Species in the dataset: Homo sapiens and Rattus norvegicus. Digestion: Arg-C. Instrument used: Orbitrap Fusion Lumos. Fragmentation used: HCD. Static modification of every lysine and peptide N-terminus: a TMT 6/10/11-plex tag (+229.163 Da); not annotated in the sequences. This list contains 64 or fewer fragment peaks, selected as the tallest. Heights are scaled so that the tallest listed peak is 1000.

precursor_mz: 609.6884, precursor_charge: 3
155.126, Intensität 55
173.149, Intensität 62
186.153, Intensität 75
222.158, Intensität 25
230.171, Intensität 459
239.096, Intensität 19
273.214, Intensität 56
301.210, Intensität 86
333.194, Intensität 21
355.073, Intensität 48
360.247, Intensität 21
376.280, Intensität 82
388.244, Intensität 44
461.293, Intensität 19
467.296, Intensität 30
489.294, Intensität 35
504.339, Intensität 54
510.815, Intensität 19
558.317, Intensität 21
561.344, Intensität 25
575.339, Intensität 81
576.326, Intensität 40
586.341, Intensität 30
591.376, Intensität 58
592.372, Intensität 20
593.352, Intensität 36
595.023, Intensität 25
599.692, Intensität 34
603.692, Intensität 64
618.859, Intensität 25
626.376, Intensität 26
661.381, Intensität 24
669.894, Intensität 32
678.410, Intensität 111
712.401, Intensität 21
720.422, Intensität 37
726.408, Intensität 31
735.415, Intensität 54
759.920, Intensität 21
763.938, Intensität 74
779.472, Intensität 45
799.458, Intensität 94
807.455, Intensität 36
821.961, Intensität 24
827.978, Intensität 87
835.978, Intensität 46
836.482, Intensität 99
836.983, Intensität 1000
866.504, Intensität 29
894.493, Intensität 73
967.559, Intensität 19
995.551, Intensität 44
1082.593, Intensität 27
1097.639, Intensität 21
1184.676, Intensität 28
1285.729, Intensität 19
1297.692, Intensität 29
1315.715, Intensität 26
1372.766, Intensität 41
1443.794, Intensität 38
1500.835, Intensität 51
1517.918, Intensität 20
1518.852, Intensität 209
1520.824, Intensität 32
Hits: {"ASTSKSESSQK": 0.99}
Formula: C68[13C]12H138N17[15N]3O27
Calculated monoisotopic mass: 1826.0354 Da
Error: +4.4 ppm
Matched intensity: 39%
Cleavages seen: 10 of 10
Measured neutral mass: 1826.043 Da
Fragment assignments: 230.17 -> whole tag, 273.21 -> a1+, 301.21 -> b1+, 360.25 -> a2+, 376.28 -> y1+, 388.24 -> b2+, 461.29 -> a3+, 467.30 -> b5++, 489.29 -> b3+, 504.34 -> y2+, 510.82 -> b6++, 558.32 -> b4-H2O+, 575.34 -> b7++, 576.33 -> b4+, 591.38 -> y3+, 603.69 -> precursor-H2O+++, 618.86 -> b8++, 626.38 -> y7++, 661.38 -> y4-NH3+, 669.89 -> y8++, 678.41 -> y4+, 720.42 -> y9++, 726.41 -> b10++, 763.94 -> y10++, 807.46 -> y5+, 894.49 -> y6+